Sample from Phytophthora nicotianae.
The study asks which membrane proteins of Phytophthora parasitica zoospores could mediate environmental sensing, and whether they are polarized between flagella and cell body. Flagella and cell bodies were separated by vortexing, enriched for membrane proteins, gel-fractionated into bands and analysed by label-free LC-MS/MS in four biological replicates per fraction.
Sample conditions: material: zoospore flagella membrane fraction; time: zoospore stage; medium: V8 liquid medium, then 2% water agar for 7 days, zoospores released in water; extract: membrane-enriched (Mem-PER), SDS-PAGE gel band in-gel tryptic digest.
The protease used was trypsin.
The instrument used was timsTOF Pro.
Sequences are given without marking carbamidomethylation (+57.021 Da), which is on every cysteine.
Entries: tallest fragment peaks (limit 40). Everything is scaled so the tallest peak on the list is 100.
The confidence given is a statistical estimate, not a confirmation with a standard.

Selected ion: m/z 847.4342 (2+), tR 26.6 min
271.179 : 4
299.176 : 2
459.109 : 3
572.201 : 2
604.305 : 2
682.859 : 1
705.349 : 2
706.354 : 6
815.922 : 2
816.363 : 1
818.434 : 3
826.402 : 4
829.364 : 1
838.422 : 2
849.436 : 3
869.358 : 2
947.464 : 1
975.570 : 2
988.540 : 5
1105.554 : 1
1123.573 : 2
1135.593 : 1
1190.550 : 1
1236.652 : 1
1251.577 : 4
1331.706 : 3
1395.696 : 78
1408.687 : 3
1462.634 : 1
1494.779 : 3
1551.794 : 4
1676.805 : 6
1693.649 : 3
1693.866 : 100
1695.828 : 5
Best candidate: AAGVPYM(+15.99)GLLTSQGANK [very high]
Modified residues: oxidation on M7
Formula: C73H120N20O24S
Calculated mass: 1692.8505 Da
Matched intensity: 78%
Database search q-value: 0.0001
Observed mass: 1692.854 Da
What each peak is: a4 at 271.179; b4 at 299.176; y6 at 604.305; y7 at 705.349; y8 at 818.434; precursor-18^2+ at 838.422; y10 at 988.540; y11 at 1135.593; y13-64 at 1331.706; y13 at 1395.696; y14 at 1494.779; y15 at 1551.794; precursor at 1693.866